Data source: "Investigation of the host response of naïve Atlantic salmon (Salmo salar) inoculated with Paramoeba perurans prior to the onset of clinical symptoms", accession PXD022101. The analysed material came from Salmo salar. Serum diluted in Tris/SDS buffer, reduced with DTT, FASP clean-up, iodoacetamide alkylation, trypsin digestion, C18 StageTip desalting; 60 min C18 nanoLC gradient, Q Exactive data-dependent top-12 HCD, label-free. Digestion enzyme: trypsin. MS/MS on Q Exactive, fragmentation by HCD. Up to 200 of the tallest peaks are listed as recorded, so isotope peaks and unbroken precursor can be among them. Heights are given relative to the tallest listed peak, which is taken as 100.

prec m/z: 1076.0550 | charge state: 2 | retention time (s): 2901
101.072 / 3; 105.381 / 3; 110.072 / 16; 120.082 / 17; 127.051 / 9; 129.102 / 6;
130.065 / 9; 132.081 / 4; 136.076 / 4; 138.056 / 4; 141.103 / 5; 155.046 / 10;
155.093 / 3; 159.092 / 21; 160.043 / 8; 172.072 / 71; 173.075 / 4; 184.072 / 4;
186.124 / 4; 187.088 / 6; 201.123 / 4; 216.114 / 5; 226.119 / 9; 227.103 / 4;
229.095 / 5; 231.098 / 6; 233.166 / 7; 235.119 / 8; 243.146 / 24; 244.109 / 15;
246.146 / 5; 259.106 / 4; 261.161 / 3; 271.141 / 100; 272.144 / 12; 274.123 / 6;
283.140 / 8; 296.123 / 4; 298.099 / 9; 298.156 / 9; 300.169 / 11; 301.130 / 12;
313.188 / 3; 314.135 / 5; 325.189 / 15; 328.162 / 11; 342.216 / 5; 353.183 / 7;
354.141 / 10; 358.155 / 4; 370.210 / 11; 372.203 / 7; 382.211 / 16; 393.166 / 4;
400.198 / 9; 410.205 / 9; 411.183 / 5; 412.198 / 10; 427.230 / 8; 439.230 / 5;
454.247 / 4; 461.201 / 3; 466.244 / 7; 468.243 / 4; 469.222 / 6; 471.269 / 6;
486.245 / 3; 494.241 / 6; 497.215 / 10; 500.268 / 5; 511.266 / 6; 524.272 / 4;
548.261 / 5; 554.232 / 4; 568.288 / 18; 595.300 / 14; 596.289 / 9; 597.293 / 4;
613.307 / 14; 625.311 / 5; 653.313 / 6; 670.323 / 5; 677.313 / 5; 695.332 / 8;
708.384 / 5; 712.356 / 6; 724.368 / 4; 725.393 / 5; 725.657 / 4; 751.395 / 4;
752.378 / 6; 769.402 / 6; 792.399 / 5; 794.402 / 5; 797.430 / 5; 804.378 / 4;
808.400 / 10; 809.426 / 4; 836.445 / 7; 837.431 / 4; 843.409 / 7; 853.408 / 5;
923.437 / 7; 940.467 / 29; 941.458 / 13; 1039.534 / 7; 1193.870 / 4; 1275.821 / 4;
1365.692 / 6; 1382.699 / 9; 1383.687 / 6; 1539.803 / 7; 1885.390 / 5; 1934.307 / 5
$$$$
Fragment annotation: y2 at 246.146 | y8 at 843.409 | y9 at 940.467 | y10 at 1039.534 | y13 at 1382.699 | b2 at 172.072 | b3 at 271.141 | b4 at 370.210 | b5 at 427.230 | b6 at 613.307 | b7 at 670.323 | b8 at 769.402 | y9-NH3 at 923.437 | y13-NH3 at 1365.692 | b2-NH3 at 155.046 | b4-NH3 at 353.183 | b5-NH3 at 410.205 | b6-H2O at 595.300 | b6-NH3 at 596.289 | b7-NH3 at 653.313 | b8-H2O at 751.395 | b8-NH3 at 752.378 | a3 at 243.146 | a4 at 342.216 | internal VT at 201.123 | internal GW-CO at 216.114 | internal TE at 231.098 | internal FI-CO at 233.166 | internal PH at 235.119 | internal GW at 244.109 | internal FI at 261.161 | internal GWG at 301.130 | internal NVV at 313.188 | internal VGWG at 400.198 | internal PHGGAQ at 548.261 | imm. Q at 101.072 | imm. H at 110.072 | imm. F at 120.082 | imm. W at 159.092 | b2 13C at 173.075 | b3 13C at 272.144 | b6-NH3 13C at 597.293
Interpretation: GNVVGWGVTEIVPHGGAQFIN
Estimated probability: 0.95
Mods: none
Molecular formula: C98H147N27O28
Precursor mass error: +2.1 ppm
Cleavages seen: 11 of 20
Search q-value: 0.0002
Organism: Salmo salar
Observed mass: 2150.095 Da
Order taken from the database: G1-N2, T9-I11, H14-F19, I20-N21